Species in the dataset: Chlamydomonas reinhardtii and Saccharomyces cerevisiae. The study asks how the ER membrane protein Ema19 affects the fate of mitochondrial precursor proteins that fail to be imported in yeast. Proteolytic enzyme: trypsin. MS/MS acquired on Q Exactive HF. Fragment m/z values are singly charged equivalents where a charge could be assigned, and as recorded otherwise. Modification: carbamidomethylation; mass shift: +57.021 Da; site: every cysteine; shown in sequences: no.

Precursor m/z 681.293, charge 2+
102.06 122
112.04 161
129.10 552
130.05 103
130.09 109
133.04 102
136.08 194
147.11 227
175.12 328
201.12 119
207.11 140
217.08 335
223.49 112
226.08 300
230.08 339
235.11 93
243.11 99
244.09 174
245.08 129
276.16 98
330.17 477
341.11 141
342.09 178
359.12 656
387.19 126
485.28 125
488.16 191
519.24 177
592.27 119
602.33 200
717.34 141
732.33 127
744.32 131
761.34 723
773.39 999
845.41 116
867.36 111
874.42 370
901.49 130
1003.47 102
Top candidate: (ac)-SNDEINQNEEK
ID confidence: almost certain, 99%
Alternatives: nothing close
Theoretical neutral mass: 1360.5743 Da
Share of listed intensity explained: 59%
Bonds covered: 8 of 10
Protein match: tRNA (guanine(9)-N1)-methyltransferase (TRM10, Q12400)
Residues: 2-12
Species: Saccharomyces cerevisiae
Observed mass: 1360.571 Da
Annotated peaks: y_1 147.11; y_2 276.16; y_4 519.24; y_6 761.34; y_7 874.42; y_8 1003.47; b_1 130.05; b_2 244.09; b_3 359.12; b_4 488.16; y_1-H2O 129.10; y_1-NH3 130.09; y_3-H2O 387.19; y_6-NH3 744.32; b_2-H2O 226.08; b_3-H2O 341.11; b_3-NH3 342.09; a_1 102.06; DE-CO internal 217.08; ND internal 230.08; NQ internal 243.11; DE internal 245.08